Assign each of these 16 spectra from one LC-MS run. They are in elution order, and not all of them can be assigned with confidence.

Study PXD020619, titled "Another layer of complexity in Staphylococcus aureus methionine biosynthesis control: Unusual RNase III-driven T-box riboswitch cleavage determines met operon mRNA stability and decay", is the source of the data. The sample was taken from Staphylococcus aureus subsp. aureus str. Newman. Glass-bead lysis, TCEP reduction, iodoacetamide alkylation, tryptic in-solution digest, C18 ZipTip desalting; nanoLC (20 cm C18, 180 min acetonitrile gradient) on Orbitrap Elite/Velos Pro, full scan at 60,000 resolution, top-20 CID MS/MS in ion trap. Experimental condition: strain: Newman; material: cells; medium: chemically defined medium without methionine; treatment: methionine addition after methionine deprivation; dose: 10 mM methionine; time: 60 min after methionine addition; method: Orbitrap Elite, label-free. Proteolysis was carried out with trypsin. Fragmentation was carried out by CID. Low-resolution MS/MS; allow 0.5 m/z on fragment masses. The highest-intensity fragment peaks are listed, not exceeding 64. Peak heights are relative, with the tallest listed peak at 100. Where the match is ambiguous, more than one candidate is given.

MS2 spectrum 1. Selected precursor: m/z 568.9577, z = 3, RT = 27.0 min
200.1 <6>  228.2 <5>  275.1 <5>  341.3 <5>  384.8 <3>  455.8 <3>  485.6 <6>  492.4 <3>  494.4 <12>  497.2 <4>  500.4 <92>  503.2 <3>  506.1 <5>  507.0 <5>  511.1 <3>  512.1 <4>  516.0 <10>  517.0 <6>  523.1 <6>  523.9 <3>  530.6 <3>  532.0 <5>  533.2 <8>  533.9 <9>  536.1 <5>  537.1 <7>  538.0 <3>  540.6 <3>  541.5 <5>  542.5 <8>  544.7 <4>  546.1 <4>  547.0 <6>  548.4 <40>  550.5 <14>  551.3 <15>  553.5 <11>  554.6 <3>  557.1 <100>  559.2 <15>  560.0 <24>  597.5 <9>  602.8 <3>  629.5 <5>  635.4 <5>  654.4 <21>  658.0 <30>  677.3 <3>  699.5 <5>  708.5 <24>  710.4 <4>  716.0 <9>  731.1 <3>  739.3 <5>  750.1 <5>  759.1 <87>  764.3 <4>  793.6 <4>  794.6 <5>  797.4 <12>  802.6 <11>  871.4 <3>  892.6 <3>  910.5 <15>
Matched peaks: 275.1 is y2+ +KK; 629.5 is y11++; 658.0 is y12++ +G; 759.1 is y14++ +TT; 802.6 is y15++ +S; 716.0 is b14++; 500.4 is y14-H2O+++; 708.5 is y13++ or y6+
Possible sequences:
* TSTTGLLSHVM(+15.99)NGDKK - uncertain, 50%

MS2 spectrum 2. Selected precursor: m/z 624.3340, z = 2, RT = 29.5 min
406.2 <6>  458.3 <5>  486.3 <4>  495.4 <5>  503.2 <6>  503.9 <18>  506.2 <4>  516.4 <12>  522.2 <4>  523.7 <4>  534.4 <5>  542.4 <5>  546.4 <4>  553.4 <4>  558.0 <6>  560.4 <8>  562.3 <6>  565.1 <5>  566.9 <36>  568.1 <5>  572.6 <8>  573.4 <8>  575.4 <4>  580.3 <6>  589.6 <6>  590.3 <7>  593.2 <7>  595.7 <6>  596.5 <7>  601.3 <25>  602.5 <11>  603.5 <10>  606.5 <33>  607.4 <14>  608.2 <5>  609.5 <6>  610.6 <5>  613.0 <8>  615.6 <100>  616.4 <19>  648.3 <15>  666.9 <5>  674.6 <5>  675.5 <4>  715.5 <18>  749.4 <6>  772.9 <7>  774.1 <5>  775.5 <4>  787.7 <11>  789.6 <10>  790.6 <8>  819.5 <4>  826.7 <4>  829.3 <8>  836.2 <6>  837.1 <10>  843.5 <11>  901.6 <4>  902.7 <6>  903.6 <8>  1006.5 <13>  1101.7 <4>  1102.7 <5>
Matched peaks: -
Possible sequences: none found

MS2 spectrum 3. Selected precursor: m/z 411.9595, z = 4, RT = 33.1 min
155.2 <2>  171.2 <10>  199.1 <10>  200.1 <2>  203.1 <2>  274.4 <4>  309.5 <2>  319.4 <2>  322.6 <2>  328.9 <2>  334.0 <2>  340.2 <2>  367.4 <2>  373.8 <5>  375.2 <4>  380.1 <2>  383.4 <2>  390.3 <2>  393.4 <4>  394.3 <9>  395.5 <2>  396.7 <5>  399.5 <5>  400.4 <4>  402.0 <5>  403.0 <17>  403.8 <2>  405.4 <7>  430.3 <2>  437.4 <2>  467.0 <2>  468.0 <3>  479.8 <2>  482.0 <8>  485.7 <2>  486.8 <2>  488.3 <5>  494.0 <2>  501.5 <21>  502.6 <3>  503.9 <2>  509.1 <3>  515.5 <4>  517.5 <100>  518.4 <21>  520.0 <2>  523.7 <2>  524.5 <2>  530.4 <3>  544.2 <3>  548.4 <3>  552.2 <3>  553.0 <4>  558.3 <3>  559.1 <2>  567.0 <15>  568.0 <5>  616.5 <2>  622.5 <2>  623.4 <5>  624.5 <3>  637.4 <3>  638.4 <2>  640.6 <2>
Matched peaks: -
Possible sequences: none found

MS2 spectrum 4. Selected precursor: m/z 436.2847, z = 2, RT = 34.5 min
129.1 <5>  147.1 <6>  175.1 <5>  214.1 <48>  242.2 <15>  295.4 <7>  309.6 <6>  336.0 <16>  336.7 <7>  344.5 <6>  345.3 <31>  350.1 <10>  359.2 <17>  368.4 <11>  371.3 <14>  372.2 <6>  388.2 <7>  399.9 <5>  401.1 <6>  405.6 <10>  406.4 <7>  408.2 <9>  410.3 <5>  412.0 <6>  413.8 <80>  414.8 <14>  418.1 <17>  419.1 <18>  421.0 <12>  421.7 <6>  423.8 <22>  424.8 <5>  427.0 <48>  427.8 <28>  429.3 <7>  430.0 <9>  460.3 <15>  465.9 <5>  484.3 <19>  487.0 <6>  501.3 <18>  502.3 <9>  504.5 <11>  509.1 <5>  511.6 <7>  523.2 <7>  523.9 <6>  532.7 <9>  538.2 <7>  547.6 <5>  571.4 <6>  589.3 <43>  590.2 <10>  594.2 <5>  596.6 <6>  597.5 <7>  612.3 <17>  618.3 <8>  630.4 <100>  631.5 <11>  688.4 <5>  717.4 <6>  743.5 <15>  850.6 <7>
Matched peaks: 147.1 is y1+ +K; 630.4 is y5+; 743.5 is y6+ +L; 242.2 is b3+ +AGL; 597.5 is b6+ +LIE; 214.1 is a3+; 427.0 is p-H2O++; 631.5 is y5+ isotope
Possible sequences:
* AGLLIEKK - uncertain, 40%
* AVAELLKK - outside chance, 20%
More than one peptide fits the precursor and some of the fragments.

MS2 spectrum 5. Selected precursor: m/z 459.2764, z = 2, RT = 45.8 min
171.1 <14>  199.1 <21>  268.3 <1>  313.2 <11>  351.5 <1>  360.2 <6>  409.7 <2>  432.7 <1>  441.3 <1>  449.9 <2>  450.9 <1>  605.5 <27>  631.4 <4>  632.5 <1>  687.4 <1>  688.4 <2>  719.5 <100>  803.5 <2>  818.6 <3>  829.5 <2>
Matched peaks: 605.5 is y5+; 719.5 is y6+ +N; 360.2 is y6++; 818.6 is y7+ +V; 409.7 is y7++; 199.1 is b2+ +VV; 313.2 is b3+ +N; 171.1 is a2+
Possible sequences:
* VVNPTFIK - favoured, 75%

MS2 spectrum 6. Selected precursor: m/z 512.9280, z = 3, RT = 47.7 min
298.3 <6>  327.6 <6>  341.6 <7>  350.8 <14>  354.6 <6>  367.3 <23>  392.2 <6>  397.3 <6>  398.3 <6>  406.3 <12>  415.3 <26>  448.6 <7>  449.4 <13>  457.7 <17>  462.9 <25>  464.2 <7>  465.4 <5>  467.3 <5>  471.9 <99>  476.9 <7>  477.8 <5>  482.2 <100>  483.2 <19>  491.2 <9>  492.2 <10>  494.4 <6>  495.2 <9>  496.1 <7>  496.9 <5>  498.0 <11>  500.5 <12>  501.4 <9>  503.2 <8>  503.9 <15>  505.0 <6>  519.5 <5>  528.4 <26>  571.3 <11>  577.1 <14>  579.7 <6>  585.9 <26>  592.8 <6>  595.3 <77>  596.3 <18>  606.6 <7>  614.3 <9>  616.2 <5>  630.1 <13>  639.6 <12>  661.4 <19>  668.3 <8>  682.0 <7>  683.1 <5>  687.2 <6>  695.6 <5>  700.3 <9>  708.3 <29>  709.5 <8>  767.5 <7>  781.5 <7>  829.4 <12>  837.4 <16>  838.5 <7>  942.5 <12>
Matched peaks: -
Possible sequences: no confident match

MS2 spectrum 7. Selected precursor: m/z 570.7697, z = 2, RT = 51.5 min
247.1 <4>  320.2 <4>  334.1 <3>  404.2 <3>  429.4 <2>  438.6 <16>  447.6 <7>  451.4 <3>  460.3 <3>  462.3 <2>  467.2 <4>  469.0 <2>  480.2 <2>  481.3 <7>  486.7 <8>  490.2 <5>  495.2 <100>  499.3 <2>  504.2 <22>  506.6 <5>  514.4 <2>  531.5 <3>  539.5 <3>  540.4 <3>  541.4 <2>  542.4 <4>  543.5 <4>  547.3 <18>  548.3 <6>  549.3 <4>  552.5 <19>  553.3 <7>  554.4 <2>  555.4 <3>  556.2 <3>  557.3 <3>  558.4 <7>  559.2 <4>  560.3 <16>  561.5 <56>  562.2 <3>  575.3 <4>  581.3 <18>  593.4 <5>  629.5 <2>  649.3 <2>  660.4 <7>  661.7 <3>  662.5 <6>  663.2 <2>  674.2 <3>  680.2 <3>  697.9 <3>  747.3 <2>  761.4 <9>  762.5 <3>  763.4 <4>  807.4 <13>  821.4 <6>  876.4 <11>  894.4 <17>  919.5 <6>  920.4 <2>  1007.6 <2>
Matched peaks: 247.1 is y2+ +LD; 334.1 is y3+ +S; 560.3 is y5+ +PE; 467.2 is b3+ +RFY; 581.3 is b4+ +N; 807.4 is b6+ +PE; 894.4 is b7+ +S; 1007.6 is b8+ +L; 504.2 is b8++; 542.4 is y5-H2O+; 660.4 is b5-H2O+; 876.4 is b7-H2O+; 495.2 is b8-H2O++; 561.5 is p-H2O++
Possible sequences:
* RFYNPESLD - favoured, 65%

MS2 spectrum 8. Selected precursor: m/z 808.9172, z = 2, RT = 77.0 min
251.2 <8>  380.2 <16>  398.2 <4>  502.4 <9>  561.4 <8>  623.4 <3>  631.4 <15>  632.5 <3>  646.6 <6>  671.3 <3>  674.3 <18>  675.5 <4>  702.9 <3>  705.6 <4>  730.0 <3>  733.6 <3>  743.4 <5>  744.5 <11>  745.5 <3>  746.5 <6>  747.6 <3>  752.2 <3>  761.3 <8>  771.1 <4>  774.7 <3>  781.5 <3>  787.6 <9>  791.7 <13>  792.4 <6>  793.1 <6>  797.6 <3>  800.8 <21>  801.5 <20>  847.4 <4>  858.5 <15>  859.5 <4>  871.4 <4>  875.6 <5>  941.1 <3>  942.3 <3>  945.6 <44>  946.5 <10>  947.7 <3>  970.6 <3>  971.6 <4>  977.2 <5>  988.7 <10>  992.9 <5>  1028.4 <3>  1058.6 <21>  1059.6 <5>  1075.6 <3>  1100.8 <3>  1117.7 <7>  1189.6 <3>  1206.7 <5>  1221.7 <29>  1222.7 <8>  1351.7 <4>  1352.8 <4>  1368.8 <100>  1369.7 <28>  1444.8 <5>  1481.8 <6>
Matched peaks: -
Possible sequences: none found

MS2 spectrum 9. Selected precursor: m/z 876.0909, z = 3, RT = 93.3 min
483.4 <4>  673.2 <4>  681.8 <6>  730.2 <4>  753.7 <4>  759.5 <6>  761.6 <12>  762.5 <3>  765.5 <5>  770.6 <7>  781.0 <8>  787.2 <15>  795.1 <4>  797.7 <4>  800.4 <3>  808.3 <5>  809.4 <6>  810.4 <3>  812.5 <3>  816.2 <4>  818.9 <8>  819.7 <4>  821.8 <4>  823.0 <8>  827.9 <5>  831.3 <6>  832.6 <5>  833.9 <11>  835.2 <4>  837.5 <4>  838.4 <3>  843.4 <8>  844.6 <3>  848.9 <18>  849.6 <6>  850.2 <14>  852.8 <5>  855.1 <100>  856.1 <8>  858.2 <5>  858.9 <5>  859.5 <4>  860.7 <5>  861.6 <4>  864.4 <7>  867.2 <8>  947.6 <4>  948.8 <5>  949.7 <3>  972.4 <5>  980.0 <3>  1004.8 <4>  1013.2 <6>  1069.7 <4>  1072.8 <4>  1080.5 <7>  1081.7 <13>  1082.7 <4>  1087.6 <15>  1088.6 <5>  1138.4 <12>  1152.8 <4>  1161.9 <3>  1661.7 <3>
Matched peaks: -
Possible sequences: not identified

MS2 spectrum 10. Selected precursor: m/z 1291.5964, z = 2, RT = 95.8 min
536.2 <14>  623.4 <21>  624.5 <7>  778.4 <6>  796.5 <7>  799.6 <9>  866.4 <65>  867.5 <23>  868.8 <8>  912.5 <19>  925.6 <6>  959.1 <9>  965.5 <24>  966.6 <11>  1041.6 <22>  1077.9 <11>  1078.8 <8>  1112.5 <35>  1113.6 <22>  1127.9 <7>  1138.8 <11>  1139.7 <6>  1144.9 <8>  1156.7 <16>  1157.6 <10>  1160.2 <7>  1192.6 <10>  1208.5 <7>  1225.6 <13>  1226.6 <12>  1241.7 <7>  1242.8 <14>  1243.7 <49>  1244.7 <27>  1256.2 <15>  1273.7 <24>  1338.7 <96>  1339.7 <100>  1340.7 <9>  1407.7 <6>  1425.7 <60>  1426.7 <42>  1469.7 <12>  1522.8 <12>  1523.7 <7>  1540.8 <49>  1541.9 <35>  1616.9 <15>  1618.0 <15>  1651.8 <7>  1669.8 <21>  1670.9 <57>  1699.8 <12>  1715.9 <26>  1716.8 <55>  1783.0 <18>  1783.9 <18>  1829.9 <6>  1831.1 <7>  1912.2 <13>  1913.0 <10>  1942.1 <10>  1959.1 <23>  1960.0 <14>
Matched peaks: -
Possible sequences: unassigned

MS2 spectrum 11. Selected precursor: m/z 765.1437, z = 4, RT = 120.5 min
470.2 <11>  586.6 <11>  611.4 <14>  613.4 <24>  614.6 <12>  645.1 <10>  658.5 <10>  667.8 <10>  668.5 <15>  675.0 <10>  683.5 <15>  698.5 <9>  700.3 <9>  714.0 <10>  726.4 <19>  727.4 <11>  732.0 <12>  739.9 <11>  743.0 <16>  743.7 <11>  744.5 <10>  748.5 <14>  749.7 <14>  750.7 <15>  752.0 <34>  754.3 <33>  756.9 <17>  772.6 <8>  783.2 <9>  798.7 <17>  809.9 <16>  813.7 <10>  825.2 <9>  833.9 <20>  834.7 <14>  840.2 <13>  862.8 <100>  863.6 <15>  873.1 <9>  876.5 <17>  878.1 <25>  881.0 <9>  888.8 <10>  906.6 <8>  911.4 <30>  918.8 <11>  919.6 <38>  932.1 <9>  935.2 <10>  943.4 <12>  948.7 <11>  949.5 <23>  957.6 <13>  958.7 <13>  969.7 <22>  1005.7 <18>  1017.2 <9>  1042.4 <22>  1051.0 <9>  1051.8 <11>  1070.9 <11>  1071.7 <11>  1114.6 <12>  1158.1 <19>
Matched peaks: 833.9 is y15++; 862.8 is y16++ +G; 969.7 is y18++ +TI; 1051.0 is y19++ +Y; 613.4 is b5+; 726.4 is b6+ +I; 957.6 is b9+ +SSG; 611.4 is b11++ +YT; 727.4 is b6+ isotope
Possible sequences:
* RDDIIISSGYTIGPFEVEDALTNHPAVK - probable, 90%
Matched intensity: 23%; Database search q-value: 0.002; Taxon: Staphylococcus aureus

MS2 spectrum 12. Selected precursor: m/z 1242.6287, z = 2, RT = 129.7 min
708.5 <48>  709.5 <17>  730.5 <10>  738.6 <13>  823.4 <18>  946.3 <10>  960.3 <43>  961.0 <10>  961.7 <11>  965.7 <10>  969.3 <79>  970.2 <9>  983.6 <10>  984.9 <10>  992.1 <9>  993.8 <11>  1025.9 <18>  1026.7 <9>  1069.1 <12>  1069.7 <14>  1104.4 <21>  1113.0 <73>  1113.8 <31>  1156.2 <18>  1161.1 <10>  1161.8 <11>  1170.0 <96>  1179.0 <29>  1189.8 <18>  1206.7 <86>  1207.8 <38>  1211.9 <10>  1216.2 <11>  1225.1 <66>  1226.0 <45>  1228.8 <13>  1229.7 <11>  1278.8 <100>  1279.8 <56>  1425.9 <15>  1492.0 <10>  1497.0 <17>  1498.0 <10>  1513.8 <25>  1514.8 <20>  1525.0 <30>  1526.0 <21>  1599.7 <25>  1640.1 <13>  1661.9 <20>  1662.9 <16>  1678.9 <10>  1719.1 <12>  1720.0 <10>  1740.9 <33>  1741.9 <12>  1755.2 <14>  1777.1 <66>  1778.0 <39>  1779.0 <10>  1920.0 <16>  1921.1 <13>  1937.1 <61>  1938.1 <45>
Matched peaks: -
Possible sequences: not identified

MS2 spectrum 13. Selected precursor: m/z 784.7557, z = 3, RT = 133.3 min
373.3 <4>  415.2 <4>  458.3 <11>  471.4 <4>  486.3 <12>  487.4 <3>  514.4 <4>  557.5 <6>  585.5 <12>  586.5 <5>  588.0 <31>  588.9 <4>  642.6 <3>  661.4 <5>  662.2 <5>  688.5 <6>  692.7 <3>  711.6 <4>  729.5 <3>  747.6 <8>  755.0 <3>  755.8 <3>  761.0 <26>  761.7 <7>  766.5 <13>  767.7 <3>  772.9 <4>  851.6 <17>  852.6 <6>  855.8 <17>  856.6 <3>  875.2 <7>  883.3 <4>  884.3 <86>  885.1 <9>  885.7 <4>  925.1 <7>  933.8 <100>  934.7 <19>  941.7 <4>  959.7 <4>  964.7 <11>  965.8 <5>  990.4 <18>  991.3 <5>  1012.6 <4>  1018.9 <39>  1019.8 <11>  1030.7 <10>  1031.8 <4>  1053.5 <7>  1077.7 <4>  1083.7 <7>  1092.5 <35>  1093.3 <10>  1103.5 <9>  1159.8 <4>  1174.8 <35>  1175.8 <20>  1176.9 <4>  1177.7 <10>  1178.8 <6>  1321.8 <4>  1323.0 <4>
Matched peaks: -
Possible sequences: no peptide assigned

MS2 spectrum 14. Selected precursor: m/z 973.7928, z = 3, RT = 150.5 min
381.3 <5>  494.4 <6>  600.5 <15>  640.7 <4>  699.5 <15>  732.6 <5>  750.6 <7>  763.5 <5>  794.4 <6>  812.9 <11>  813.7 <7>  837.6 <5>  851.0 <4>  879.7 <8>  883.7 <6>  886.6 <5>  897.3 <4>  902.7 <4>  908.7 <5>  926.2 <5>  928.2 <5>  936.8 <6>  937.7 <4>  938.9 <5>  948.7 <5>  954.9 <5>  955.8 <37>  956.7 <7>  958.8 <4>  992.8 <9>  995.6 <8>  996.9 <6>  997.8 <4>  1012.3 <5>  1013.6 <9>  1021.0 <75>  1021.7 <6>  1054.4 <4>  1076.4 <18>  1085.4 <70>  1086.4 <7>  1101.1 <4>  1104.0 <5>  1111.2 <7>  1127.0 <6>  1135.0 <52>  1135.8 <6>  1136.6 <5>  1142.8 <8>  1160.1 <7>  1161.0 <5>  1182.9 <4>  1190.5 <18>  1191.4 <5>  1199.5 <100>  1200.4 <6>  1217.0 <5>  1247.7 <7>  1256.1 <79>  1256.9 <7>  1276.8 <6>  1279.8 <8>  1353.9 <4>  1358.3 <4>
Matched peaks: -
Possible sequences: no confident match

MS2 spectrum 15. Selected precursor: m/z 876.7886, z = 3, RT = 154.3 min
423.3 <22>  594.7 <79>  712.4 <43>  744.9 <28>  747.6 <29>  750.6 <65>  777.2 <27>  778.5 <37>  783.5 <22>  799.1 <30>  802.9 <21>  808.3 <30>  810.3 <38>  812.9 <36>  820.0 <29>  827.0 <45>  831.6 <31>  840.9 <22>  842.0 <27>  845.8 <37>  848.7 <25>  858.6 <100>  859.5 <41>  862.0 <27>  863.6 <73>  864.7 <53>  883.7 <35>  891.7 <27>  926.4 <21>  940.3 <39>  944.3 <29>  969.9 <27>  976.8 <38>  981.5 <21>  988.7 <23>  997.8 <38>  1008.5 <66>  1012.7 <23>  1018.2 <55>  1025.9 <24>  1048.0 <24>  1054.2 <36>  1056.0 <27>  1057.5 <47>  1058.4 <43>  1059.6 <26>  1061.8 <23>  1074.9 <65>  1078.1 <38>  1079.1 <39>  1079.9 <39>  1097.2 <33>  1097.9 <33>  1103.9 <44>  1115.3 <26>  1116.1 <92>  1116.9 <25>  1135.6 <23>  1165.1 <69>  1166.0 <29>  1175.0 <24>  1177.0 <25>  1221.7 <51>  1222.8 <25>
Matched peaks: 423.3 is y3+ +FEK; 863.6 is y7+; 820.0 is y14++; 926.4 is y16++ +VL; 1018.2 is y18++ +LA; 1061.8 is y19++ +S; 778.5 is b7+; 810.3 is b15++; 883.7 is b16++ +F; 1103.9 is b10+ or b20++
Possible sequences:
* M(+15.99)PFDSLAVLITTEIAFPTEIFEK - uncertain, 40%

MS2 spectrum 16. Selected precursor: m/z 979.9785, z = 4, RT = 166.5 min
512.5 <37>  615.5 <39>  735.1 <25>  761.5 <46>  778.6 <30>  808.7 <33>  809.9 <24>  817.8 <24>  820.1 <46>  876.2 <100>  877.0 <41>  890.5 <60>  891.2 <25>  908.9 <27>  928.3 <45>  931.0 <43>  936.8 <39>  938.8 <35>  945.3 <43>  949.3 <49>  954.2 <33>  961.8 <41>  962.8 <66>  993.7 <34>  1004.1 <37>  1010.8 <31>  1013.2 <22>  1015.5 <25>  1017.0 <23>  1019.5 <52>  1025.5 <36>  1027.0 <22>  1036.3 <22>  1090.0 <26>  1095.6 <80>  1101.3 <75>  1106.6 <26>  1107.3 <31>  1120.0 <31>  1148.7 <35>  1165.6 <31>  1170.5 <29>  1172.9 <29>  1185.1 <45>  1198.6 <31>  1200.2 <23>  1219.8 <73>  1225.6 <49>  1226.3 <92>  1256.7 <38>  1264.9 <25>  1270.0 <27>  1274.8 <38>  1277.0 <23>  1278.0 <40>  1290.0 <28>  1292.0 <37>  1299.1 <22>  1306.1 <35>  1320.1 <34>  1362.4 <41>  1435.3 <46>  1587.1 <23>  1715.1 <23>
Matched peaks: -
Possible sequences: unidentified